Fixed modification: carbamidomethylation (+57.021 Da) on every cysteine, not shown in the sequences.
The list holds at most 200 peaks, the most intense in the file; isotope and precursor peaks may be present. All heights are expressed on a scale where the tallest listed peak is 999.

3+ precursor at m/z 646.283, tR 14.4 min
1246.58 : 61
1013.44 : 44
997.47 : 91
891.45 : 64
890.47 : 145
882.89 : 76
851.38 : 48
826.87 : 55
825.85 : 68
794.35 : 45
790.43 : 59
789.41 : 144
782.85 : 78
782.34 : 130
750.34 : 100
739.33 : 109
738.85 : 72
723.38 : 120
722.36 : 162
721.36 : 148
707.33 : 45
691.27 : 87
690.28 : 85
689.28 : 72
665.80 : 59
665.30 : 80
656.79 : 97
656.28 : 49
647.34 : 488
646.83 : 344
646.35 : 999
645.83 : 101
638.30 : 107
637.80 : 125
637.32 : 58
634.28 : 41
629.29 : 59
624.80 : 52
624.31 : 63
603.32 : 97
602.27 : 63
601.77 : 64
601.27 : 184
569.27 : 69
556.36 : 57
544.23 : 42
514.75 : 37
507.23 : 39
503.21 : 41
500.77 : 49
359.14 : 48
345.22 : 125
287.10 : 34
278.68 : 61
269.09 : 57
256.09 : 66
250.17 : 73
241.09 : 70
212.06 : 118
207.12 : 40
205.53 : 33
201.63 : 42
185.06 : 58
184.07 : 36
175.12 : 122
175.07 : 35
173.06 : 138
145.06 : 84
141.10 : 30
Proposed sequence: GDGGSSFQSTTGHCVHM[Oxidation]R - likely, 80%; alternatively anything else - long shot, 20%
Marked peaks:
601.27 → y10^2
173.06 → b2
782.34 → y13^2
175.12 → y1
212.06 → b3-H2O
656.79 → y11-NH3^2
690.28 → b14^2
145.06 → a2
665.30 → y11^2
882.89 → y16^2
569.27 → y10-CH4SO^2
825.85 → y14^2
665.80 → y11^2 13C
269.09 → b4-H2O
656.28 → y11-H2O^2
1013.44 → y8
507.23 → y8^2
287.10 → b4

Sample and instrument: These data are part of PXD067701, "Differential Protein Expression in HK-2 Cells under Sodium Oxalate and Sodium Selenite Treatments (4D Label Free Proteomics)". This sample is of Homo sapiens origin. Recorded for this sample: strain: HK-2; material: cells; treatment: sodium oxalate. Digestion of the proteins employed trypsin. Fragmentation by HCD; spectra measured on Q Exactive.